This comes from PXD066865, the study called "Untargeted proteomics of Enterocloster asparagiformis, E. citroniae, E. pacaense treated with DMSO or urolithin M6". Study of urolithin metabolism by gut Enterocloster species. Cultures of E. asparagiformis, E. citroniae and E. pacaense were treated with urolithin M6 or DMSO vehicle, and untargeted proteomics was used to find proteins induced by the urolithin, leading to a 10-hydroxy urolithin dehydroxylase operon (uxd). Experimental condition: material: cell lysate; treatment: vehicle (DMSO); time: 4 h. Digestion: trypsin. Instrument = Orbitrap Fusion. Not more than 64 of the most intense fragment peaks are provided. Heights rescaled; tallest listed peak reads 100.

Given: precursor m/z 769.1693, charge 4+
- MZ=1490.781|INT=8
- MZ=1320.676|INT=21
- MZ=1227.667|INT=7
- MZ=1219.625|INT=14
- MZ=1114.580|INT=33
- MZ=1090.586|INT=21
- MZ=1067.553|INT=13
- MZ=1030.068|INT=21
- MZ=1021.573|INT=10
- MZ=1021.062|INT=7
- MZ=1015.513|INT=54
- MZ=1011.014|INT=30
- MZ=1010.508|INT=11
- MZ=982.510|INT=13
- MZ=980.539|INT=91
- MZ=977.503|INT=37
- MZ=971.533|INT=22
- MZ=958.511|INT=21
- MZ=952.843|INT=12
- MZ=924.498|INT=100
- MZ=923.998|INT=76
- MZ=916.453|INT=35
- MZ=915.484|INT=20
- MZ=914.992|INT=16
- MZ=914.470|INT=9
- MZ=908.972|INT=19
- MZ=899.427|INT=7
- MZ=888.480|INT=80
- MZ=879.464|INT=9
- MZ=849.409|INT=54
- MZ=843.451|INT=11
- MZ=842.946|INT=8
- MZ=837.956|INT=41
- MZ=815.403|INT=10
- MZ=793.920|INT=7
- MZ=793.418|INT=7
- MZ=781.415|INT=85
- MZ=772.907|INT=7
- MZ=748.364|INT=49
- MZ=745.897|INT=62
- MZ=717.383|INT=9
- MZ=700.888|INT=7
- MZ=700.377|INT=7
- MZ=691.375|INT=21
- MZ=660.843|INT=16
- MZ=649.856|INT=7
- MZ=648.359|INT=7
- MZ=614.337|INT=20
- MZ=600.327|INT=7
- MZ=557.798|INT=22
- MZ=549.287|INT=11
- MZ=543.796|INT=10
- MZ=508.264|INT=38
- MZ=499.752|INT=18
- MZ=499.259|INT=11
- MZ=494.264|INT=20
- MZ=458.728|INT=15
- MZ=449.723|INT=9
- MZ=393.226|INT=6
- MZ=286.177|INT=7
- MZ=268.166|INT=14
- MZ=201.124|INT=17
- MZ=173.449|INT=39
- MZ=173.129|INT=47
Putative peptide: SLGSNNKTNVVLATLAGLTELKTPEEFAR - firm
Mods: none
Chemical formula: C134H225N37O45
Precursor error: +0.8 ppm
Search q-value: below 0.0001
Protein match: Small ribosomal subunit protein uS5 (rpsE, C0CVH0)
Location: 130-158
Taxon: [Clostridium] asparagiforme
Observed mass: 3072.648 Da
Ion assignments:
924.498	y17²⁺ iso1
980.539	y18²⁺
781.415	y14²⁺
888.480	y16²⁺
923.998	y17²⁺
745.897	y13²⁺
849.409	y7
1015.513	b10
748.364	y6
173.129	a2
837.956	y15²⁺
508.264	b10²⁺
977.503	y8
916.453	b9
1114.580	b11
557.798	b11²⁺
971.533	y18-H2O²⁺
691.375	b14-H2O²⁺
1320.676	y11
958.511	y27³⁺
1090.586	y9
1030.068	y19²⁺
614.337	b12²⁺
915.484	y17-NH3²⁺
499.752	b10-NH3²⁺
201.124	b2
660.843	y11²⁺
914.992	y17-H2O²⁺
458.728	b9²⁺
1219.625	y10
268.166	int LAT-H2O
499.259	b10-H2O²⁺
549.287	b11-NH3²⁺
1021.573	y19-NH3²⁺
449.723	b9-H2O²⁺
717.383	y12²⁺
879.464	y16-H2O²⁺
1490.781	y13
899.427	b9-NH3
700.377	b14²⁺
649.856	b13²⁺
772.907	y14-NH3²⁺
1227.667	b12
1021.062	y19-H2O²⁺
286.177	int LAT
393.226	y3